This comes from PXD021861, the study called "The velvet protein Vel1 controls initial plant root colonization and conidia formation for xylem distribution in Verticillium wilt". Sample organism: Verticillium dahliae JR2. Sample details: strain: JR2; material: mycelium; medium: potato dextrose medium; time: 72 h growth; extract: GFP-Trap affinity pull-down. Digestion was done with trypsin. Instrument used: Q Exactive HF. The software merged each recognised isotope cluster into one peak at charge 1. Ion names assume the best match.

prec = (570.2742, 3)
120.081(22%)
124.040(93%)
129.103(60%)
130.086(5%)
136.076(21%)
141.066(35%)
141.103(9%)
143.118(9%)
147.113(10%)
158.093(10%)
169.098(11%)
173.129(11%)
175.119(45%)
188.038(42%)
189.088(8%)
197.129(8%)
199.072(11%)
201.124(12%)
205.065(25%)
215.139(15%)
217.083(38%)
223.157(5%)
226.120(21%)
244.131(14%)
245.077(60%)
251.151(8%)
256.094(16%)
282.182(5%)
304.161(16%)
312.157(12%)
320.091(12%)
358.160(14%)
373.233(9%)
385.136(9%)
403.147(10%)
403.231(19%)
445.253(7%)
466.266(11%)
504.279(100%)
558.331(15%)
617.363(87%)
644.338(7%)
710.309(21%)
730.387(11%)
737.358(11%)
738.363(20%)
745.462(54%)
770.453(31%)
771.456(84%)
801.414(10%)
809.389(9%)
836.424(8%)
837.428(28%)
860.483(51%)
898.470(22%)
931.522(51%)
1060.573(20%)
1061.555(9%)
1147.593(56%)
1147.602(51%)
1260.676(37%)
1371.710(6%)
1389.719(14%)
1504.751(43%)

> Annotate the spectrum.
ion	m/z
y4+	504.279
y5+	617.363
int. DE	245.077
y10+	1147.593
y6+	745.462
y8+	931.522
y7+	860.483
y1+	175.119
y13+	1504.751
int. SE	217.083
y11+	1260.676
b2-CH4SO+	141.066
b2+	205.065
y9+	1060.573
y3+	403.231
y2+	304.161
b3-CH4SO+	256.094
int. LT	215.139
int. DEL	358.160
y12+	1389.719
y4-NH3++	244.131
b3+	320.091
int. LS	201.124
y8++	466.266
int. LS-CO	173.129
int. SE-H2O	199.072
int. SEAD	403.147
y1-NH3+	158.093
y6++	373.233
b4-CH4SO+	385.136
int. SE-CO	189.088
int. LT-H2O	197.129
y12-H2O+	1371.710

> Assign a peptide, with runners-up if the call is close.
#1 GM(+15.99)DELSEADKLTVER (confidence 99%)

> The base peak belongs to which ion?
The ion observed at m/z 504.279 is y4+. It represents the last 4 residues (TVER), charge 1+.

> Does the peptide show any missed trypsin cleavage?
Missed cleavages: 1; C-terminal to K10.

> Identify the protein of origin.
ATP synthase subunit beta (BJF96_g6246, A0A2J8CRE1), residues 429 to 443.

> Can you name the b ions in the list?
b2 and b3.